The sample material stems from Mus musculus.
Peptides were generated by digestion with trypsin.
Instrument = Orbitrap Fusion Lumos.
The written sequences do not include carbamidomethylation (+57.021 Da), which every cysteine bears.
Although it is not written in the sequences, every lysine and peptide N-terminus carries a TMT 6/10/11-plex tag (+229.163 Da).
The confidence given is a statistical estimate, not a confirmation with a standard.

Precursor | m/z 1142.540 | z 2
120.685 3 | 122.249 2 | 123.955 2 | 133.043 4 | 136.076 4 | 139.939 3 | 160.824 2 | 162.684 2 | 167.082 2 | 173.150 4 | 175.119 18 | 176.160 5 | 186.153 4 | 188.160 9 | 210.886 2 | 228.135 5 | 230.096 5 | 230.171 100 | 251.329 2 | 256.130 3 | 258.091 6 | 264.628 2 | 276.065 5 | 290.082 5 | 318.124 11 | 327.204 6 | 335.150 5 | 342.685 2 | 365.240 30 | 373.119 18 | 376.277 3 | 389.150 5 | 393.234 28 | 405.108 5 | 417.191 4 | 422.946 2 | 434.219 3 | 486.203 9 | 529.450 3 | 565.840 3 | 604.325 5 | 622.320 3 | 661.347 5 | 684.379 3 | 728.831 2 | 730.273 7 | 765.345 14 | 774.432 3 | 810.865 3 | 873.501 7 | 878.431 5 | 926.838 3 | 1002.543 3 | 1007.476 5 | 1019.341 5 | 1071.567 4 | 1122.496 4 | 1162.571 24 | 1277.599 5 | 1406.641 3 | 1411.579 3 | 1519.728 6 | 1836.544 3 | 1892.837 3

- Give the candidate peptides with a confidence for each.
  YPCDLEDCEVLGGLVCR
Certainty: secure

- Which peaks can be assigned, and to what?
  175.12 = y1+ +R, 335.15 = y2+ +C, 434.22 = y3+ +V, 604.33 = y5+ +GL, 661.35 = y6+ +G, 774.43 = y7+ +L, 873.50 = y8+ +V, 1002.54 = y9+ +E, 1162.57 = y10+ +C, 1277.60 = y11+ +D, 1406.64 = y12+ +E, 1519.73 = y13+ +L, 393.23 = b1+ +Y, 765.35 = b4+ +PCD, 878.43 = b5+ +L, 1007.48 = b6+ +E, 1122.50 = b7+ +D, 1411.58 = b9+ +CE, 318.12 = y2-NH3+, 417.19 = y3-NH3+, 365.24 = a1+, 622.32 = a3+, 228.14 = internal LGG, 230.10 = internal PC-CO, 258.09 = internal PC, 276.07 = internal CD, 290.08 = internal CE, 327.20 = internal VLGG, 373.12 = internal PCD, 389.15 = internal CDL, 405.11 = internal EDC, 486.20 = internal PCDL, 730.27 = internal PCDLED, 133.04 = imm. C(cam), 136.08 = imm. Y, 230.17 = cleaved tag

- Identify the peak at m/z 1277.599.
  m/z 1277.599, ion y11+, the last 11 residues (DCEVLGGLVCR), charge 1+.

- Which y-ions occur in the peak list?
  y1, y2, y3, y5, y6, y7, y8, y9, y10, y11, y12 and y13.

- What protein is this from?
  FERM domain-containing protein 8 (Frmd8, Q3UFK8), residues 161 to 177.

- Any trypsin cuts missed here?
  No, none.